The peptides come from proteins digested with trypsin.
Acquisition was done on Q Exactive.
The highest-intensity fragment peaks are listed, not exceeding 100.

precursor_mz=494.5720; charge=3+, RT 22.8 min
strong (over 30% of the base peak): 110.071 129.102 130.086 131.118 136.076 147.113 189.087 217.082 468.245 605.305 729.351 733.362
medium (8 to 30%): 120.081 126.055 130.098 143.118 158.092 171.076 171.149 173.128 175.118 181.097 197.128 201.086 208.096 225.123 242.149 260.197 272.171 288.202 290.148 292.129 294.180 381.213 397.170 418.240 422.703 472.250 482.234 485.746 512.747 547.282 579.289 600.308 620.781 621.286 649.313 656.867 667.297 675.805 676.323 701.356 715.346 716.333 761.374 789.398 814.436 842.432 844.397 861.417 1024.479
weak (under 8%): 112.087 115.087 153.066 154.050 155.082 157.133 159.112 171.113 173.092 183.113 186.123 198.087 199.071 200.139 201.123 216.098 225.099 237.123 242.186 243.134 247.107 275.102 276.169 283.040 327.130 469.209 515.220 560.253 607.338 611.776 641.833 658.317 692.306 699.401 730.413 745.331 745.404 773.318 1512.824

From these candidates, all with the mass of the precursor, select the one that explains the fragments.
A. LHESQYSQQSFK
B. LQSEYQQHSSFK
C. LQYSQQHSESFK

Choose B, LQSEYQQHSSFK. Totals of matched b and y ions: 3 for A, 12 for B and 5 for C.

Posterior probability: 99%
What each peak is: 136.08 [Imm-Y], 129.10 [y(1)-H2O], 147.11 [y(1)], 130.09 [y(1)-NH3], 110.07 [Imm-H], 468.25 [y(4)], 605.31 [y(5)], 733.36 [y(6)], 120.08 [Imm-F], 716.33 [y(6)-NH3], 225.12 [b(2)-NH3], 242.15 [b(2)], 512.75 [y(8)²⁺], 621.29 [b(5)], 844.40 [y(7)-NH3], 1024.48 [y(8)], 861.42 [y(7)], 620.78 [y(10)²⁺], 294.18 [y(2)], 675.81 [y(11)-H2O²⁺], 715.35 [y(6)-H2O], 381.21 [y(3)], 422.70 [y(7)-NH3²⁺], 611.78 [y(10)-H2O²⁺], 276.17 [y(2)-H2O]